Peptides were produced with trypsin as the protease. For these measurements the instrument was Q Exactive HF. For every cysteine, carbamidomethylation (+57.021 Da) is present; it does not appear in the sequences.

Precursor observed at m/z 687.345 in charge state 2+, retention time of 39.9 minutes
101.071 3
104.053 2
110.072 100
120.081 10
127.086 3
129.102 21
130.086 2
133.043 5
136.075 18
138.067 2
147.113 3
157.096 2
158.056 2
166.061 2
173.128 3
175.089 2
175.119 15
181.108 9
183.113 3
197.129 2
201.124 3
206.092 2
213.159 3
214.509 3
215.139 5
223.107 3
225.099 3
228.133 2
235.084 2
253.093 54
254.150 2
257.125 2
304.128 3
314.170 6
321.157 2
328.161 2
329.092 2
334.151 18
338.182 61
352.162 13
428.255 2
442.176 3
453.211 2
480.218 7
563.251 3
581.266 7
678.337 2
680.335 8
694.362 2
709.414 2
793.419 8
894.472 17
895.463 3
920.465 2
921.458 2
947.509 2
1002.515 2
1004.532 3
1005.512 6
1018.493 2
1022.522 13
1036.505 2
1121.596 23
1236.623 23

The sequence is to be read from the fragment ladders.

The uncharged mass of the precursor at m/z 687.345 (2+) is 1372.675 Da.

y series from the C-terminal end, starting value H2O + H+ (19.018):
y1 175.119: +156.101 = R
y2 338.182: +163.063 = Y
y3 453.211: +115.029 = D
y5 680.335: +227.124 = a gap that may be A + R, or L/I + N, or Q + V (this step gives no order)
y7 894.472: +214.137 = a gap that may be L/I + T (this step gives no order)
y8 1022.522: +128.050 = Q
y9 1121.596: +99.074 = V
y10 1236.623: +115.027 = D
Gap between the last y ion and the whole peptide (MH+): 137.06 = H

The b series goes from the N-terminus, and its starting value is a proton (1.007):
b2 253.093: +252.086 = a gap that may be D + H (this step gives no order)
b3 352.162: +99.069 = V
b4 480.218: +128.056 = Q
b5 581.266: +101.048 = T
b7 793.419: +212.153 = a gap that may be L/I + V (this step gives no order)
b9 1036.505: +243.086 = a gap that may be D + Q, or E + N, or G + W (this step gives no order)
From the last b ion to the whole peptide (MH+, less water): 319.17 = a gap that may be R + Y (this step gives no order)

Between the cleavages of b 581.266 and y 680.335, by the precursor mass: 113.09 = L/I
Between the cleavages of b 793.419 and y 680.335, by the precursor mass: 99.06 = V
Between the cleavages of b 793.419 and y 453.211, by the precursor mass: 128.06 = Q

The peptide assignment is HDVQTIVQDYR, for which the calculated mass is 1372.674 Da. These steps cannot tell L from I.

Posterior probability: 0.99
Ions assigned: 175.119 = y1, 338.182 = y2, 453.211 = y3, 680.335 = y5, 894.472 = y7, 1022.522 = y8, 1121.596 = y9, 1236.623 = y10, 253.093 = b2, 352.162 = b3, 480.218 = b4, 581.266 = b5, 793.419 = b7, 1036.505 = b9, 321.157 = y2-NH3, 235.084 = b2-H2O, 334.151 = b3-H2O, 563.251 = b5-H2O, 1018.493 = b9-H2O, 225.099 = a2, 678.337 = p-H2O²⁺, 197.129 = int(TI-H2O), 213.159 = int(IV), 215.139 = int(TI), 228.133 = int(VQ), 101.071 = immonium Q, 110.072 = immonium H, 136.075 = immonium Y